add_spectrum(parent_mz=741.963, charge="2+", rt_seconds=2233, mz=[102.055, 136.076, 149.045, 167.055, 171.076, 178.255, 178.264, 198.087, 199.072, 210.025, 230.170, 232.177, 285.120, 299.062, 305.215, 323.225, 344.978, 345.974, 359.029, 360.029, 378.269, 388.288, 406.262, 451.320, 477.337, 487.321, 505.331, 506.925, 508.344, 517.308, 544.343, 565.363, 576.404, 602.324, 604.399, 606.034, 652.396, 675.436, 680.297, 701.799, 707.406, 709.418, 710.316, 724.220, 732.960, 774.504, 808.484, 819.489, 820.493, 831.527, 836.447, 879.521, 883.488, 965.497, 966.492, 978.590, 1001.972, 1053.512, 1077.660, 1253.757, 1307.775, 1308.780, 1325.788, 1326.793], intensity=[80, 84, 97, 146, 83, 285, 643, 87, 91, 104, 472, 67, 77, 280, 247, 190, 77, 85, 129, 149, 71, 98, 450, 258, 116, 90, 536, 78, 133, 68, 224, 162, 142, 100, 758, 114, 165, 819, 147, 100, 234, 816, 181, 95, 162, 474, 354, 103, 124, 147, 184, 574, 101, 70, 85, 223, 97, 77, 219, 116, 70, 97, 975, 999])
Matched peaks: 451.320 y1+ | 508.344 y2+ | 565.363 y3+ | 652.396 y4+ | 709.418 y5+ | 808.484 y6+ | 879.521 y7+ | 978.590 y8+ | 1077.660 y9+ | 406.262 b1+ | 505.331 b2+ | 604.399 b3+ | 675.436 b4+ | 774.504 b5+ | 831.527 b6+ | 487.321 b2-H2O+ | 378.269 a1+ | 477.337 a2+ | 576.404 a3+ | 732.960 precursor-H2O++ | 305.215 intact tag
Best hit: (+304.21)-TVVAVGSGGK(+304.21) (99%)
PTMs: a TMTpro tag on the N-terminus and a TMTpro tag on K10
Explained intensity: 47%
Cleavages seen: 9 of 9
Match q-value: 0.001
Observed mass: 1481.911 Da

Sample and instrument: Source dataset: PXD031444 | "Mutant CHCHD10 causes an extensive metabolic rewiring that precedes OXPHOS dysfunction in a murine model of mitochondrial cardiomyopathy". Taxon: Mus musculus. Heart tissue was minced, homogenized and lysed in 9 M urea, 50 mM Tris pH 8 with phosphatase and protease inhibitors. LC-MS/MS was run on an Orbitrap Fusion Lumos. Sample details: material: heart. Proteolytic enzyme: trypsin. Spectra were recorded on Orbitrap Fusion Lumos using HCD fragmentation.